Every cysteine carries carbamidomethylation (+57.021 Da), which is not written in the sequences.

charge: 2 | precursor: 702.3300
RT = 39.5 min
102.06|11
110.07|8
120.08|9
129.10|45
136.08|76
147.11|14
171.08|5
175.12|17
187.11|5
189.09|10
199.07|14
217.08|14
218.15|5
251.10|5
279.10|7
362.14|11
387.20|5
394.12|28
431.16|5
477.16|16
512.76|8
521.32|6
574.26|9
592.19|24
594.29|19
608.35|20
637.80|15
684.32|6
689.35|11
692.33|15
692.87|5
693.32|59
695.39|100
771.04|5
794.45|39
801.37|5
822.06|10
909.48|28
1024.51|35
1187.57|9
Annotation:
y6	695.39
imm Y	136.08
parent-H2O 2+	693.32
y1-H2O	129.10
y7	794.45
y9	1024.51
y8	909.48
int. YDD	394.12
b5-H2O	592.19
y5	608.35
y10 2+	594.29
b4-H2O	477.16
y11 2+	637.80
y1	147.11
b2-H2O	199.07
b2	217.08
a1	102.06
b3-H2O	362.14
a2	189.09
imm F	120.08
y10	1187.57
y9 2+	512.76
int. YD	279.10
y4	521.32
y2	218.15
int. SY	251.10
int. VS	187.11
Sequence: ESYDDVSSFRAK
Confidence in the match: fairly high
Modifications: none; Molecular formula: C60H90N16O23; Calculated monoisotopic mass: 1402.6365 Da; Mass error: +6.4 ppm; Intensity explained: 86%; Measured neutral mass: 1402.645 Da; Residues whose order the peaks leave open: F9-R10

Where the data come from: Sample from Homo sapiens. The peptides come from proteins digested with trypsin. Frag. method: HCD.